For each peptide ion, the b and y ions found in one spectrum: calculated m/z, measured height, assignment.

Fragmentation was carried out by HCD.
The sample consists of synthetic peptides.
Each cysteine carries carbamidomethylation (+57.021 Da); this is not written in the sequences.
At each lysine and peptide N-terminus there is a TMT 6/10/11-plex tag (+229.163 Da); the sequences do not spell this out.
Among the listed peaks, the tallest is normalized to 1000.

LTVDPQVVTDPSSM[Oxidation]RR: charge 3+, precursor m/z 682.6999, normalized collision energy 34
175.119, 60 [y1]
343.254, 40 [b1]
375.190, 1000 [y6(2+)]
444.302, 40 [b2]
543.370, 40 [b3]
658.397, 570 [b4]
694.851, 230 [y12(2+)]
749.372, 50 [y6]
755.450, 10 [b5]
883.509, 60 [b6]
982.577, 20 [b7]
1297.720, 60 [b10]

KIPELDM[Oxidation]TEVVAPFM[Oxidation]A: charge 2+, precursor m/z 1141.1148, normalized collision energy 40
237.090, 650 [y2]
384.159, 230 [y3]
481.212, 370 [y4]
552.249, 100 [y5]
587.428, 1000 [b1]
700.512, 520 [b2]
701.904, 140 [b8(2+)]
766.426, 260 [b9(2+)]
815.960, 50 [b10(2+)]
926.608, 130 [b4]
1039.692, 50 [b5]
1154.719, 170 [b6]
1531.844, 20 [b9]

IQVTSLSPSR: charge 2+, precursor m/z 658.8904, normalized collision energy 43
175.119, 760 [y1]
262.151, 40 [y2]
343.254, 870 [b1]
359.204, 390 [y3]
446.236, 210 [y4]
471.313, 1000 [b2]
570.381, 390 [b3]
646.352, 160 [y6]
671.429, 330 [b4]
747.400, 250 [y7]
758.461, 470 [b5]
846.468, 210 [y8]
871.545, 160 [b6]
958.577, 170 [b7]
974.527, 410 [y9]

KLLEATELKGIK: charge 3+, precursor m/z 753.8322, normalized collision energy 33
376.276, 1000 [y1]
407.302, 129 [b3(2+)]
452.323, 323 [y4(2+)]
471.823, 258 [b4(2+)]
489.360, 194 [y2]
507.342, 161 [b5(2+)]
508.865, 936 [y5(2+)]
546.381, 742 [y3]
557.865, 97 [b6(2+)]
573.387, 226 [y6(2+)]
587.428, 516 [b1]
622.387, 484 [b7(2+)]
623.910, 258 [y7(2+)]
659.429, 709 [y8(2+)]
678.929, 129 [b8(2+)]
700.512, 129 [b2]
723.950, 226 [y9(2+)]
780.492, 258 [y10(2+)]
813.596, 129 [b3]
837.034, 484 [y11(2+)]
857.558, 1000 [b9(2+)]
886.068, 290 [b10(2+)]
903.639, 323 [y4]
942.639, 871 [b4]
1013.676, 97 [b5]
1243.766, 258 [b7]
1356.850, 97 [b8]

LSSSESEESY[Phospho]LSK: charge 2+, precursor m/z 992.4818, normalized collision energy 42
343.254, 1000 [b1]
376.276, 940 [y1]
430.286, 620 [b2]
463.308, 920 [y2]
517.318, 400 [b3]
576.392, 480 [y3]
604.350, 330 [b4]
733.393, 520 [b5]
819.422, 100 [y4]
820.425, 300 [b6]
906.453, 180 [y5]
949.468, 320 [b7]
1078.510, 310 [b8]
1165.542, 200 [b9]
1251.571, 90 [y8]
1408.572, 30 [b10]
1554.677, 20 [y11]